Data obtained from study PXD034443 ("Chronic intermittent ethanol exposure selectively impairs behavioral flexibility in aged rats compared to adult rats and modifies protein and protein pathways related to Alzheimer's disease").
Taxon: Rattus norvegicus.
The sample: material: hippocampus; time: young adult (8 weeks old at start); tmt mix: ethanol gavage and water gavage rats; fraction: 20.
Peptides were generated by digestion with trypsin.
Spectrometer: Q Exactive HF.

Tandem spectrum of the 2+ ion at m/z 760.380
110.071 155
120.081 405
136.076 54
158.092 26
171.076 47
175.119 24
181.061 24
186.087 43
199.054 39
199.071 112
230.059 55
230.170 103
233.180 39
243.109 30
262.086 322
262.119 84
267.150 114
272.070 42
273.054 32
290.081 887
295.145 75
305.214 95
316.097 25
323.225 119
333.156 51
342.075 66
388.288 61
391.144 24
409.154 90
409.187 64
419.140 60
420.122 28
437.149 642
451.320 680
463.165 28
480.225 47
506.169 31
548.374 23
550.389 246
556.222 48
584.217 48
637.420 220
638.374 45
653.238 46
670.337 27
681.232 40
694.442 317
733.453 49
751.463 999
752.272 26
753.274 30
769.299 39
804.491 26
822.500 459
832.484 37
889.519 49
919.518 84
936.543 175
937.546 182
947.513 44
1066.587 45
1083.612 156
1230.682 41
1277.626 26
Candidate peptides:
1. C(cam)EFFNAGGSVK(tmtpro): 0.99
Modifications: carbamidomethylation on C1 and a TMTpro tag on K11
Chemical formula: C61[13C]7H103N15[15N]2O20S
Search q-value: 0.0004
Precursor neutral mass: 1518.745 Da
Stretches of unproven order: C1-E2
Marked peaks: 451.320 y1, 550.389 y2, 637.420 y3, 694.442 y4, 751.463 y5, 822.500 y6, 936.543 y7, 1083.612 y8, 1230.682 y9, 290.081 b2, 437.149 b3, 584.217 b4, 769.299 b6, 733.453 y5-H2O, 804.491 y6-H2O, 919.518 y7-NH3, 1066.587 y8-NH3, 272.070 b2-H2O, 419.140 b3-H2O, 681.232 b5-NH3, 752.272 b6-NH3, 262.086 a2, 409.154 a3, 556.222 a4, 158.092 int. NA-CO, 186.087 int. NA, 243.109 int. NAG, 262.119 int. FN, 267.150 int. FF-CO, 295.145 int. FF, 333.156 int. FNA, 409.187 int. FFN, 480.225 int. FFNA, 120.081 Imm-F, 305.214 intact tag, 937.546 y7 M+1